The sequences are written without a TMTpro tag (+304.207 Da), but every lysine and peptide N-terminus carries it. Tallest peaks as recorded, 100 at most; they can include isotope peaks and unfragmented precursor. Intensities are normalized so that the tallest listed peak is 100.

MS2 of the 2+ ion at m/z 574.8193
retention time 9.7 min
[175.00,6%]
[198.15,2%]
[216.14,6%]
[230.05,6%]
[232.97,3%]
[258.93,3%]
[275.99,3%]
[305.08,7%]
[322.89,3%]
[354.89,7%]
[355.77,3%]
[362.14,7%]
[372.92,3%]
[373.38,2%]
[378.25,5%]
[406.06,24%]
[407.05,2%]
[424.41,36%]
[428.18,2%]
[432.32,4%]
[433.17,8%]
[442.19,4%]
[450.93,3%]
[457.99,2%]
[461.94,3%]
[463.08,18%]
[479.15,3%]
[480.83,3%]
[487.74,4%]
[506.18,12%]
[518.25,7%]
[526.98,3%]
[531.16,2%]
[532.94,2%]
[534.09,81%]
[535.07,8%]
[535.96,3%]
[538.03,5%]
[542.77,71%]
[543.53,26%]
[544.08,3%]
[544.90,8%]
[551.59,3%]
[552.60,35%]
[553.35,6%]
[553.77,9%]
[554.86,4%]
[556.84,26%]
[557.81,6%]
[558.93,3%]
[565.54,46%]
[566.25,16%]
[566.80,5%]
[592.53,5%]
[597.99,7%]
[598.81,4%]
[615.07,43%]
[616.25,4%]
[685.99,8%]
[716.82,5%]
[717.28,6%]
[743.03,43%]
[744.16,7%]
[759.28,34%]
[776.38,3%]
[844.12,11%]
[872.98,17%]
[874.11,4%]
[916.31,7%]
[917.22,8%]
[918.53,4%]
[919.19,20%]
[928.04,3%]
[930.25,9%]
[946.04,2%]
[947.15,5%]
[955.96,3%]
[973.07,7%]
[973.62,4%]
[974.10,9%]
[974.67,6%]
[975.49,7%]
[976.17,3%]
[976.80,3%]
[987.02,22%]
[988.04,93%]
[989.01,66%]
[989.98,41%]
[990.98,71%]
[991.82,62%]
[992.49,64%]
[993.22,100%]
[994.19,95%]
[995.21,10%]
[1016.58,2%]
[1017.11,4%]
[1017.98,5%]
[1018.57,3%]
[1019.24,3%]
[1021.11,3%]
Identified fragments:
- y1, 175.00
- y2, 275.99
- y5, 615.07
- y7, 743.03
- b1, 406.06
- b2, 463.08
- b3, 534.09
- b5, 759.28
- y2-NH3, 258.93
- a3, 506.18
- p-H2O++, 565.54
- b1 isotope, 407.05
- b3 isotope, 535.07
- y5 isotope, 616.25
- y7 isotope, 744.16
Peptide call: TGAPQNTR
Confidence: 0.99
PTMs: only the fixed ones | Elemental formula: C41[13C]7H82N14[15N]2O16 | Precursor error: -2.6 ppm | Matched intensity: 22% | Backbone bonds with an ion: 6 of 7 | Neutral mass: 1147.624 Da | Order taken from the database: P4-Q5

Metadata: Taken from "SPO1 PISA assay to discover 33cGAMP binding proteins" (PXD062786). Origin (species): Bacillus phage SPO1. Sample details: material: phage-infected cell lysate; extract: soluble protein after heat treatment (PISA); multiplexed conditions: buffer control, 3′3′-cGAMP 200 µM, 3′3′-cGG 200 µM; heat gradient 48–58 °C. Digestion enzyme: trypsin. Instrument: Orbitrap Eclipse; fragmentation: CID. Expect fragment mass errors of up to 0.5 m/z.